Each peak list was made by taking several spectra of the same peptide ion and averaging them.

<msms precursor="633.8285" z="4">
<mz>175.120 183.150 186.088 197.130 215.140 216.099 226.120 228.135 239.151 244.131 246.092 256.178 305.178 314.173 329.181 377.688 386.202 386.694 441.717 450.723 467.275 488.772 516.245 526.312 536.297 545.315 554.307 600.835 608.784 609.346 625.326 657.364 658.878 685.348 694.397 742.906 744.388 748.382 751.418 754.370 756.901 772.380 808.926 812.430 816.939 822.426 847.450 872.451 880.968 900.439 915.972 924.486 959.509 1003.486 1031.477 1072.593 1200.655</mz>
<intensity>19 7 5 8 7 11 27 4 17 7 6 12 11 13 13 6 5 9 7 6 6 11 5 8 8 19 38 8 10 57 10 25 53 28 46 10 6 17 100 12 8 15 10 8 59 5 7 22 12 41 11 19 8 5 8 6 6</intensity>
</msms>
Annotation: y1+ +R (175.120), y6+ (657.364), y8++ +YR (488.772), y9++ +L (545.315), y10++ +Q (609.346), y11++ +V (658.878), y12++ +A (694.397), y13++ +N (751.418), y14++ +M (816.939), y15++ +Q (880.968), y16++ +S (924.486), b2+ +VR (256.178), b4+ +PN (467.275), b5+ +S (554.307), b6+ +M (685.348), b7+ +S (772.380), b7++ (386.694), b8+ +Q (900.439), b8++ (450.723), b9+ +M (1031.477), b9++ (516.245), b11++ +NA (608.784), y8-NH3+ (959.509), y9-NH3+ (1072.593), y10-NH3+ (1200.655), y10-NH3++ (600.835), y13-NH3++ (742.906), y15-NH3++ (872.451), y16-NH3++ (915.972), b2-NH3+ (239.151), b5-H2O+ (536.297), b7-H2O+ (754.370), b7-H2O++ (377.688), b8-H2O++ (441.717), a5+ (526.312), a7+ (744.388), a9+ (1003.486), int(NA) (186.088), int(SQ) (216.099), int(VQ) (228.135), int(MN) (246.092), int(SVAQ) (386.202)
Possible sequences: {"VRPNSMSQMNAVQLYRPSVAQR": "99%"}
Modified residues: none
Theoretical neutral mass: 2531.2849 Da
Matched intensity: 83%
Cleavages seen: 14 of 21
Order taken from the database: V1-R2, P3-N4, Y15-R16, P17-Q21

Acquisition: Derived from Escherichia coli. Ion dissociation was performed by HCD.